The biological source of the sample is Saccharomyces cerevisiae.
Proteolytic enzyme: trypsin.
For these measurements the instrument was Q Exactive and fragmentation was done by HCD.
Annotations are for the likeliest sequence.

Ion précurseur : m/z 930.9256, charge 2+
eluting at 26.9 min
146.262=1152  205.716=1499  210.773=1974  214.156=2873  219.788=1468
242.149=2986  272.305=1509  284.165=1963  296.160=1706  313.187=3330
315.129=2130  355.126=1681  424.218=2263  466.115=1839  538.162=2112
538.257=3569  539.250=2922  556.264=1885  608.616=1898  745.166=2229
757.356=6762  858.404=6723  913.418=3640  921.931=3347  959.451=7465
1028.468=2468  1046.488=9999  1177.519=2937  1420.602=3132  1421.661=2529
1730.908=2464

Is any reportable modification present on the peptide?
No modification to report.

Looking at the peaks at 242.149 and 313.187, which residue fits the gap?
The distance between the peaks is 71.038, which fits the residue mass of alanine (A), 71.037.

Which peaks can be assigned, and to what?
y8 757.356, y9 858.404, y10 959.451, y11 1046.488, y12 1177.519, y14 1420.602, b2 242.149, b3 313.187, b5 556.264, y11-H2O 1028.468, b3-NH3 296.160, b4-NH3 424.218, b5-H2O 538.257, b5-NH3 539.250, a2 214.156, prec-H2O²⁺ 921.931, int AQD 315.129

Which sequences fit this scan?
QLAQDQMSTTGSNSAGHK
Reliability: 99%

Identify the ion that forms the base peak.
What appears at m/z 1046.488 is y11, namely the last 11 residues (STTGSNSAGHK), charge 1+.

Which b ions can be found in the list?
b2, b3 and b5.